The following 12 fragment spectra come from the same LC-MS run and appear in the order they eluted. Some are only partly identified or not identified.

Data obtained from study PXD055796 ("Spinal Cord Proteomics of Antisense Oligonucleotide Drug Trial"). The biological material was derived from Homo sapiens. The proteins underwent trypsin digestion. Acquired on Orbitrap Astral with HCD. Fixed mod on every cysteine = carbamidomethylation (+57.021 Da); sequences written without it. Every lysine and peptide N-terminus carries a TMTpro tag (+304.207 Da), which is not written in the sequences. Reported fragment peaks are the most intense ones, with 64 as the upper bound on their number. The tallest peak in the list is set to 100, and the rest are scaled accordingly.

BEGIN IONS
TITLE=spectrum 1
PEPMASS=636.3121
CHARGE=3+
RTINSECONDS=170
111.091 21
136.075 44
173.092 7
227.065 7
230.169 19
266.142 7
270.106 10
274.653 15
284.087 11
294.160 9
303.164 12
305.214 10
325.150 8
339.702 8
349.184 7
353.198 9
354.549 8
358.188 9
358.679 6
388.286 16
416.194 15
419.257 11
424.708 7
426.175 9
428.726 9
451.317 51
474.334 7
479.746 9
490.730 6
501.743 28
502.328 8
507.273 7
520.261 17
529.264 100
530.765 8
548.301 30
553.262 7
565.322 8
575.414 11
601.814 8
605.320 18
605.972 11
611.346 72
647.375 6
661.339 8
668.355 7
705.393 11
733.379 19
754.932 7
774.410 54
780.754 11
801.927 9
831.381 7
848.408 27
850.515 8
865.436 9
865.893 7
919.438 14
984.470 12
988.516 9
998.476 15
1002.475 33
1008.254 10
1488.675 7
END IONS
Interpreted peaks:
* 136.075 = immonium Y
* 270.106 = internal DAT[-18.0106]
* 305.214 = cleaved tag
* 419.257 = b1+
* 451.317 = y1+
* 548.301 = b2+
* 605.320 = b3+
* 611.346 = y2+
* 733.379 = b4+
* 774.410 = y3+
* 831.381 = b5-NH3+
* 848.408 = b5+
* 919.438 = b6+
* 984.470 = b7-H2O+
* 1002.475 = b7+
* 1488.675 = y10+
Assignment: NEGQDAT[-18.0106]MYCK (probable)
Calculated mass: 1905.9210 Da

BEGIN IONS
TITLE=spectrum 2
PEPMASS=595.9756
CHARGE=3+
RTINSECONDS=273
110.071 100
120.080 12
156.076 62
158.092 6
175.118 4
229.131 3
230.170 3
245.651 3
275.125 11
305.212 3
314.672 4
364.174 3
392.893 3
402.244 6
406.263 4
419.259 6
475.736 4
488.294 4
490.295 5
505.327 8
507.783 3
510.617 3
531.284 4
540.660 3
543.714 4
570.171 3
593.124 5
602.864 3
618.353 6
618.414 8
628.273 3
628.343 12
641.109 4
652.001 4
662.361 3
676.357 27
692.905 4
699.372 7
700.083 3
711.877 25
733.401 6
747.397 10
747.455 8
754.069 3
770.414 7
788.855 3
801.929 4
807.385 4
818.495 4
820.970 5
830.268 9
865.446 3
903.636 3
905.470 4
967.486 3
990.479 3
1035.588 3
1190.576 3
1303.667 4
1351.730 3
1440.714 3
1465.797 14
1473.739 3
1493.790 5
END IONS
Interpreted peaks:
* 110.071 = immonium H
* 156.076 = y1+
* 275.125 = y2-H2O+
* 305.212 = cleaved tag
* 364.174 = y3+
* 419.259 = b1+
* 490.295 = b2+
* 618.353 = b3+
* 1351.730 = b9+
* 1465.797 = a11+
* 1493.790 = b11+
Assignment: NAQLNIELEAAHH with a sodium ion in place of a proton (+21.982 Da); the site is not settled (probable)

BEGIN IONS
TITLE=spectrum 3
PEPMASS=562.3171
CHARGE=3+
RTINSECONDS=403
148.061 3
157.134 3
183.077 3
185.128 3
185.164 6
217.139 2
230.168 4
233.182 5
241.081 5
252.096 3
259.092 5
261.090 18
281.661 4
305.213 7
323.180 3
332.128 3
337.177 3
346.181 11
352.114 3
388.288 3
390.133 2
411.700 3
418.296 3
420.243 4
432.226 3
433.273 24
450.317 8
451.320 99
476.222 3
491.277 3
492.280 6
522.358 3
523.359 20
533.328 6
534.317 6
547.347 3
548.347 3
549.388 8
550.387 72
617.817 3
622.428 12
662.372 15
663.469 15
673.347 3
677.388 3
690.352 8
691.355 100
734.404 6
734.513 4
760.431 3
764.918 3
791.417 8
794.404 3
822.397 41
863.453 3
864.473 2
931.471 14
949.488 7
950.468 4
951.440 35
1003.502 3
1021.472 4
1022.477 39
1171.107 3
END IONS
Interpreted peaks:
* 157.134 = internal AL-CO
* 185.128 = internal AL
* 241.081 = internal EE-H2O
* 259.092 = internal EE
* 261.090 = internal EM
* 305.213 = cleaved tag
* 332.128 = internal MEA
* 390.133 = internal EEM
* 433.273 = b1+
* 451.320 = y1+
* 534.317 = a2+
* 550.387 = y2+
* 663.469 = y3+
* 673.347 = b3-H2O+
* 691.355 = b3+
* 734.513 = y4+
* 794.404 = a4+
* 822.397 = b4+
* 951.440 = b5+
* 1022.477 = b6+
Assignment: QEEMEALVK (confident)
Calculated mass: 1683.9363 Da

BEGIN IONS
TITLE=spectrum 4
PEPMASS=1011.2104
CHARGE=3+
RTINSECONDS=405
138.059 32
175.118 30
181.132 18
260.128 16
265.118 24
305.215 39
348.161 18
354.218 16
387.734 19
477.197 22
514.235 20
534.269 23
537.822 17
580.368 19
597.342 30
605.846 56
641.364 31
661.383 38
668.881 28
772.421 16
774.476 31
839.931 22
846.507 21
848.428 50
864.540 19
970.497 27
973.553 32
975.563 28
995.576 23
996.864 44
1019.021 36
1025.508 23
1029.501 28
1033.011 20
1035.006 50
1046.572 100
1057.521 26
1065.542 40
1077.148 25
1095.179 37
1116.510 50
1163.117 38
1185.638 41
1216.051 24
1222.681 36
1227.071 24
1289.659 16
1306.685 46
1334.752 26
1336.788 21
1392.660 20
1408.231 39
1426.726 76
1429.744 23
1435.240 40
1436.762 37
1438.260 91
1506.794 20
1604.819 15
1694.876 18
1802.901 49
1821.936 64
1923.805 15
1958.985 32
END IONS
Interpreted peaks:
* 175.118 = y1+
* 305.215 = cleaved tag
* 661.383 = b4+
* 774.476 = b5+
* 839.931 = b14-NH3++
* 846.507 = y4-H2O+
* 848.428 = b14++
* 970.497 = y14-H2O++
* 973.553 = b7+
* 975.563 = y5-H2O+
* 1019.021 = b17++
* 1334.752 = y8+
* 1506.794 = y10+
* 1802.901 = y13-H2O+
Assignment: DLGALAQVHAENGDIVEEEQKR with an M+2 precursor (likely)

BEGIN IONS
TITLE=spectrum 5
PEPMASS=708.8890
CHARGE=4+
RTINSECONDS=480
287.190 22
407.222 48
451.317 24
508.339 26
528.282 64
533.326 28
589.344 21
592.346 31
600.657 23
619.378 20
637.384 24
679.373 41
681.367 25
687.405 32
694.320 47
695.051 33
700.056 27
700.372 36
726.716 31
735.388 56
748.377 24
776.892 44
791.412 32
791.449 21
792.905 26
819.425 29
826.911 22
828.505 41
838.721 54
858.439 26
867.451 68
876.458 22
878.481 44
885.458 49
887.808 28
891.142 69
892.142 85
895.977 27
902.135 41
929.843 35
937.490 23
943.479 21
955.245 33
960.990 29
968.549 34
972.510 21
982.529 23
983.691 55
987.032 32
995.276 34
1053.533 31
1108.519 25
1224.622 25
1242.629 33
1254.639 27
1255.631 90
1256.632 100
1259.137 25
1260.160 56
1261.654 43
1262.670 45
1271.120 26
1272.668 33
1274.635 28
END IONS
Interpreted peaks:
* 451.317 = y1+
* 508.339 = y2+
* 528.282 = y7++
* 533.326 = b2+
* 619.378 = y3-H2O+
* 637.384 = y3+
* 700.056 = y14+++
* 735.388 = b4+
* 748.377 = y11++
* 776.892 = y12++
* 791.449 = y5+
Assignment: VESDLKGPEVDIEGPEGK with a sodium ion in place of a proton (+21.982 Da) (unlocalised) (probable)

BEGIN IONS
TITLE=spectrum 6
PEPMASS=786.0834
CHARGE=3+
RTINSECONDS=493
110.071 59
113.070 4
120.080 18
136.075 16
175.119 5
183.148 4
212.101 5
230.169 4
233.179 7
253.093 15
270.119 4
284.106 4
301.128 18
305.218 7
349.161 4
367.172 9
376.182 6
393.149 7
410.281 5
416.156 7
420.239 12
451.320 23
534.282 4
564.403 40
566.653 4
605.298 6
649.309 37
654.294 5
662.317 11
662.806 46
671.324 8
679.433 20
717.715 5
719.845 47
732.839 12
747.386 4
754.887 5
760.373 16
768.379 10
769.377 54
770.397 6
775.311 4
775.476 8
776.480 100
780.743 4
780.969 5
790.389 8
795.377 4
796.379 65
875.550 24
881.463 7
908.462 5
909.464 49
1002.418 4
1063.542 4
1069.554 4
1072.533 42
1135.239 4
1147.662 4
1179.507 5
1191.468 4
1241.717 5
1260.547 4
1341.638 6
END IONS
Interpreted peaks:
* 110.071 = immonium H
* 120.080 = immonium F
* 136.075 = immonium Y
* 253.093 = internal HD
* 301.128 = internal YH
* 416.156 = internal YHD
* 420.239 = b1+
* 451.320 = y1+
* 534.282 = b2+
* 564.403 = y2+
* 605.298 = b7++
* 649.309 = b3+
* 654.294 = b8-NH3++
* 662.806 = b8++
* 679.433 = y3+
* 768.379 = a4+
* 769.377 = a4+ 13C
* 776.480 = y4+
* 790.389 = b10++
* 796.379 = b4+
* 875.550 = y5+
* 881.463 = a5+
* 909.464 = b5+
* 1072.533 = b6+
Assignment: DNDFIYHDRVPDLK with an M+1 precursor (probable)
Calculated mass: 2354.2516 Da

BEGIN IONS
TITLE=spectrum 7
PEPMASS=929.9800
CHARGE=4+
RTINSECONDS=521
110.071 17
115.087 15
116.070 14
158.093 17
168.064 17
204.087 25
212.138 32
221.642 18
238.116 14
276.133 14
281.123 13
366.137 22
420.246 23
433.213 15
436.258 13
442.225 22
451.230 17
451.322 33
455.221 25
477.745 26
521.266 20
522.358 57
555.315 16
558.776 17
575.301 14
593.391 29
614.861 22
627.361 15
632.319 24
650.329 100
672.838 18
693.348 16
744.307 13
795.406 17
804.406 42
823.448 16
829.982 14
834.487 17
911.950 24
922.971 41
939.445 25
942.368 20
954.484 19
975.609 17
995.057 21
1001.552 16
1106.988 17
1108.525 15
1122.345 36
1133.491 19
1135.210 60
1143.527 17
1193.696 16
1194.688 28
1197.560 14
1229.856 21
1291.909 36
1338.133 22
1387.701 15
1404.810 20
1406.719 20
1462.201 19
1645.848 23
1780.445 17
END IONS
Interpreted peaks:
* 420.246 = b1+
* 451.322 = y1+
* 522.358 = y2+
* 593.391 = y3+
* 632.319 = b3-H2O+
* 650.329 = b3+
* 804.406 = b5+
* 954.484 = b7-H2O+
* 975.609 = y7+
* 1193.696 = y9+
* 1387.701 = b12+
Assignment: DTEPGPASGGTLGPSGEEAPRPRMSPATIAAK with an M+3 precursor (probable)
Calculated mass: 3712.9340 Da

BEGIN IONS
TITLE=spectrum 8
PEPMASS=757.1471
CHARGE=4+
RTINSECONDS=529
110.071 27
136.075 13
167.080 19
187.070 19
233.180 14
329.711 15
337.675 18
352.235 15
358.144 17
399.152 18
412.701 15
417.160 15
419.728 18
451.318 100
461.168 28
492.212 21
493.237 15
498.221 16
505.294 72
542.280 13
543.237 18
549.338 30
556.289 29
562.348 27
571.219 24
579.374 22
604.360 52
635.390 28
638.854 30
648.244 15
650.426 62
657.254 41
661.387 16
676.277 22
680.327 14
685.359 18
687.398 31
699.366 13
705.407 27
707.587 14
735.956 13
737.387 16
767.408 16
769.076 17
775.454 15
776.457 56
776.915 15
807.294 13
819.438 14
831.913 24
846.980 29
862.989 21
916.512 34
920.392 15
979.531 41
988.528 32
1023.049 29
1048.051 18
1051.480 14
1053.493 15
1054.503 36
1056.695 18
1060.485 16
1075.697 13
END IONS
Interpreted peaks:
* 399.152 = internal PDGE
* 451.318 = y1+
* 461.168 = internal PSM[+15.9949]E
* 498.221 = internal PDGEV
* 505.294 = b2+
* 562.348 = y2-NH3+
* 579.374 = y2+
* 604.360 = b3+
* 650.426 = y3+
* 687.398 = b4-H2O+
* 705.407 = b4+
* 767.408 = y11-H2O++
* 776.457 = b5+
* 988.528 = b7+
Assignment: AEVTAPDGEVSLPSM[+15.9949]EVDVQAQK with an M+1 precursor (likely) / AEVTAPDGEVSLP[+15.9949]SMEVDVQAQK with an M+1 precursor (unlikely)
Positional isomers that this scan does not fully resolve.

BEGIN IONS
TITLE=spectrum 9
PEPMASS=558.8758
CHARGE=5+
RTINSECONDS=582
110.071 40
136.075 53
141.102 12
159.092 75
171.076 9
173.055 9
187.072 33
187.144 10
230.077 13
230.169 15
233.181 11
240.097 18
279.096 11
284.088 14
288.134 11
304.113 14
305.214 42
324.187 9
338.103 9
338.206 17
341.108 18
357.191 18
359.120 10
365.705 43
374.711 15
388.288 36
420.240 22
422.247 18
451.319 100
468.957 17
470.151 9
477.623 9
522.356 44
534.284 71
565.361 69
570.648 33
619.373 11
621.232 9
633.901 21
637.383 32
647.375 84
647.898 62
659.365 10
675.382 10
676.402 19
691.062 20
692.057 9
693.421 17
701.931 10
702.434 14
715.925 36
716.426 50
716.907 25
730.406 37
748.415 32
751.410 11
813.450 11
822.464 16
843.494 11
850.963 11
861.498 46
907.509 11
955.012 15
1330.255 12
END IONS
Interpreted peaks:
* 159.092 = immonium W
* 230.077 = internal GDG
* 304.113 = internal TSD
* 305.214 = cleaved tag
* 359.120 = internal GDGE
* 420.240 = b1+
* 451.319 = y1+
* 534.284 = b2+
* 565.361 = y2+
* 619.373 = a3+
* 693.421 = y3+
* 730.406 = b4-H2O+
* 748.415 = b4+
* 822.464 = y4+
* 843.494 = b5-H2O+
* 861.498 = b5+
Assignment: DNLTLWTSDMQGDGEEQNK with an M+1 precursor (confident)
Calculated mass: 2788.3471 Da

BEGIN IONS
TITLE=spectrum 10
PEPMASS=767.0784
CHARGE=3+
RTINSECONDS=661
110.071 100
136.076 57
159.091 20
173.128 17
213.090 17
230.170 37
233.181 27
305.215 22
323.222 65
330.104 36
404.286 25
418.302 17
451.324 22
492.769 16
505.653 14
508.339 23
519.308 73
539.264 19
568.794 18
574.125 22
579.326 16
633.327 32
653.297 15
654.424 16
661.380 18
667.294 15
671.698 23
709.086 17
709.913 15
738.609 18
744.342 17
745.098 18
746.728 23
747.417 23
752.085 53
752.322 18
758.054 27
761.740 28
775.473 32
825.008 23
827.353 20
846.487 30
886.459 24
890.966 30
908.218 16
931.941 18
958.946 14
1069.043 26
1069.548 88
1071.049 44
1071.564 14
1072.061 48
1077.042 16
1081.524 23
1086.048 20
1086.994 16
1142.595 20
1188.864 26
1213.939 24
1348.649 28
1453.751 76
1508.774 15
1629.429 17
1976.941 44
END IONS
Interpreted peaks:
* 305.215 = cleaved tag
* 404.286 = b1+
* 451.324 = y1+
* 508.339 = y2+
* 519.308 = b2+
* 747.417 = b4+
* 846.487 = b5+
* 890.966 = y14++
* 1142.595 = y8+
* 1453.751 = y11+
* 1508.774 = b11+
Assignment: VDVEVPDVSLEGPEGK and a sodium ion in place of a proton (+21.982 Da), position not fixed by the fragments (probable)

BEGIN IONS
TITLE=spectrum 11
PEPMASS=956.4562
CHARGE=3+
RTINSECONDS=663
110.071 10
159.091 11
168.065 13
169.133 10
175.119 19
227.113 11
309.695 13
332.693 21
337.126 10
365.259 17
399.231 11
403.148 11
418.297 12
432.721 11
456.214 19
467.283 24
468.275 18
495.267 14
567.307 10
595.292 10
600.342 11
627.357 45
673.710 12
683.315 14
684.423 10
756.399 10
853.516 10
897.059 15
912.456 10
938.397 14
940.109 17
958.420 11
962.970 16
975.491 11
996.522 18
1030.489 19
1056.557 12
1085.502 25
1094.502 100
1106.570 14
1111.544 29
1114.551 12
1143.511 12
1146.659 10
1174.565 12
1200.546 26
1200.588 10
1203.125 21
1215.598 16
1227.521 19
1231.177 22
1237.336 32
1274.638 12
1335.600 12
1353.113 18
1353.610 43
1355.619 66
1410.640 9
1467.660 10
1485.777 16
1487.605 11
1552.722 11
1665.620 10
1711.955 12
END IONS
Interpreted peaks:
* 159.091 = immonium W
* 175.119 = y1+
* 399.231 = y4-NH3+
* 468.275 = b1+
* 627.357 = y7+
* 756.399 = y8+
* 1030.489 = y20++
* 1085.502 = y21-H2O++
* 1094.502 = y21++
* 1111.544 = y11+
* 1143.511 = y22-NH3++
* 1200.546 = y23++
Assignment: YPDQWIVPGGGMEPEEEPGGAAVR, carrying a sodium ion in place of a proton (+21.982 Da) at an undetermined site (possible)

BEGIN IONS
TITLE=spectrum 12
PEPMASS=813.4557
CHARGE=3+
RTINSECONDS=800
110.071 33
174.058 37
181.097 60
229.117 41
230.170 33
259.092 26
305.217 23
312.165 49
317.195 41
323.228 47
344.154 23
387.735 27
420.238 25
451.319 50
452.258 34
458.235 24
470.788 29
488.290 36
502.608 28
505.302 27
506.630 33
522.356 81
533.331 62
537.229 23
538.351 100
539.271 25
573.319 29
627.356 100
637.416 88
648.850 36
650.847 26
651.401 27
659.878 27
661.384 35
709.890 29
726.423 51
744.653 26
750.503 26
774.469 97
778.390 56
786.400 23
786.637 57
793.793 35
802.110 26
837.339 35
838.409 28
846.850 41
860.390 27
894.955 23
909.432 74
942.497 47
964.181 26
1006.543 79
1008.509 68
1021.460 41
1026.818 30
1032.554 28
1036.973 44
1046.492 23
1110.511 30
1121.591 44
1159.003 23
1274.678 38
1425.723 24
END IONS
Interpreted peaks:
* 305.217 = cleaved tag
* 451.319 = y1+
* 533.331 = b2+
* 538.351 = y2+
* 637.416 = y3+
* 661.384 = b3+
* 750.503 = y4+
* 774.469 = b4+
* 1032.554 = b6+
* 1274.678 = b8+
Assignment: EVQLEELEAARDLVSK with an M+1 precursor (probable)
Calculated mass: 2436.3721 Da